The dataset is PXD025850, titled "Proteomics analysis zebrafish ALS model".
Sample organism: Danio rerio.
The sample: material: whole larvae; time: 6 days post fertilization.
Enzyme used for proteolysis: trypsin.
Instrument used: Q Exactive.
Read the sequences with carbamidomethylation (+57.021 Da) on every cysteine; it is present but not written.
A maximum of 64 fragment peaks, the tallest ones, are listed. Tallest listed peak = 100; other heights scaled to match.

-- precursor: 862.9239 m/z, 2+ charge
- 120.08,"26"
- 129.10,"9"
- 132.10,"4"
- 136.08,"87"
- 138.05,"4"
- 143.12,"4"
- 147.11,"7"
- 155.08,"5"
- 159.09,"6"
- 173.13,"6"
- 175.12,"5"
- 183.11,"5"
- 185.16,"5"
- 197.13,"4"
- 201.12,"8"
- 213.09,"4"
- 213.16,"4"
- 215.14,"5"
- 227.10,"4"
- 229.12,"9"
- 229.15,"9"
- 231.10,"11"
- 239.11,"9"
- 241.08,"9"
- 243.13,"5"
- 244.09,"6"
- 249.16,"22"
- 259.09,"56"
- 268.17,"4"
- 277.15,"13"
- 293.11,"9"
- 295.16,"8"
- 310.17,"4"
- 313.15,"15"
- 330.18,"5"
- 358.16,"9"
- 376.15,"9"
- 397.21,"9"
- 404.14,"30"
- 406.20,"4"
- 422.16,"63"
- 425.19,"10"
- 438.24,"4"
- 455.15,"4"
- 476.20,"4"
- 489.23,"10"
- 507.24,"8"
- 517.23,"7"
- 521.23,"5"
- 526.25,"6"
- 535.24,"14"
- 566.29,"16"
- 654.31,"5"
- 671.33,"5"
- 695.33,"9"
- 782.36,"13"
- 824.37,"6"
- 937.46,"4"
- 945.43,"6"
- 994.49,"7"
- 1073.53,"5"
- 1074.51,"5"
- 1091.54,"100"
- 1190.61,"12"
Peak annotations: 147.11 [y1+], 310.17 [y2+], 438.24 [y3+], 566.29 [y5+], 695.33 [y6+], 824.37 [y7+], 937.46 [y8+], 994.49 [y9+], 1091.54 [y10+], 1190.61 [y11+], 259.09 [b2+], 422.16 [b3+], 535.24 [b4+], 129.10 [y1-H2O+], 489.23 [y9-NH3++], 1073.53 [y10-H2O+], 1074.51 [y10-NH3+], 241.08 [b2-H2O+], 404.14 [b3-H2O+], 517.23 [b4-H2O+], 231.10 [a2+], 507.24 [a4+], 155.08 [int(PG)], 185.16 [int(IV-CO)], 197.13 [int(VP)], 213.16 [int(IV)], 215.14 [int(LE-CO)], 243.13 [int(LE)], 249.16 [int(YI-CO)], 268.17 [int(PGL)], 277.15 [int(YI)], 293.11 [int(EY)], 397.21 [int(PGLE)], 406.20 [int(EYI)], 526.25 [int(PGLEE)], 136.08 [immonium Y]
Best hit: EEYIVPGLEEGAQYK
Probability correct: 99%
Elemental formula: C78H117N17O27
Protein: Titin isoform X1 (ttn.2, A0AC58GHF7)
Location: 17946-17960
Neutral mass: 1723.833 Da